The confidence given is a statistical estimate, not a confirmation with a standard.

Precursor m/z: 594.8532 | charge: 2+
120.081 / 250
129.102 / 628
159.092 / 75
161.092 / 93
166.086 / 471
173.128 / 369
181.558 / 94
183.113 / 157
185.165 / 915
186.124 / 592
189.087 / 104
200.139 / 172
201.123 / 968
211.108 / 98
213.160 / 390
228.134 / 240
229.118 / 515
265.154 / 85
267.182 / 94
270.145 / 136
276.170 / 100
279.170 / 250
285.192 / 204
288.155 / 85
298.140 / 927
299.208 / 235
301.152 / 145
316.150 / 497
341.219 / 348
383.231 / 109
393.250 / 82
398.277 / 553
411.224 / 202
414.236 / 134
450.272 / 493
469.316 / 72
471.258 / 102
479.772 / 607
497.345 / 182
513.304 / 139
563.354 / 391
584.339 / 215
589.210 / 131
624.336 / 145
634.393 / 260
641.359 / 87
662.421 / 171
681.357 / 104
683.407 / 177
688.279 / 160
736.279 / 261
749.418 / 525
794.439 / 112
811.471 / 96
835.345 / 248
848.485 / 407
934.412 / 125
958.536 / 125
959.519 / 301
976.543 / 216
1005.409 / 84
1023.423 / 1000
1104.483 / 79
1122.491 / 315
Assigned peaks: immonium F = 120.081 | y1 = 166.086 | a2 = 185.165 | b2 = 213.160 | y2 = 279.170 | GKI internal = 299.208 | DGK internal = 301.152 | b3 = 341.219 | DGKI internal = 414.236 | y9-H2O++ = 479.772 | y6 = 634.393 | y7 = 749.418 | y8 = 848.485 | y9-H2O = 958.536 | y9-NH3 = 959.519 | y9 = 976.543
Assignment: IVQVDGKIGLF [99%]
Mass error: +0.4 ppm | Explained intensity: 32% | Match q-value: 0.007 | Protein: Mitochondrial carrier homolog 1 (MTCH1, Q9NZJ7) | Taxon: Homo sapiens | Precursor neutral mass: 1187.692 Da
Another precursor seems to contribute: STVFKDDDDVVIGKVF/3 at m/z 595.31, with b2 = 189.087 | y2 = 265.154 | b3 = 288.155 | y3 = 393.250 | y4 = 450.272 | y5 = 563.354 | y6 = 662.421 | b9 = 1023.423 | b10 = 1122.491

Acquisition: Derived from Homo sapiens. The study determines cryo-EM structures of assembled TDP-43 filaments from prefrontal cortex of individuals with type A FTLD-TDP. Mass spectrometry of the sarkosyl-insoluble, pronase-treated filament fraction was used to identify post-translational modifications of assembled TDP-43. The two runs are STAGE-tip fractions of chymotryptic digests; there is no control group. The proteins had been digested by chymotrypsin. Spectra were acquired by HCD fragmentation; the instrument was Orbitrap Eclipse.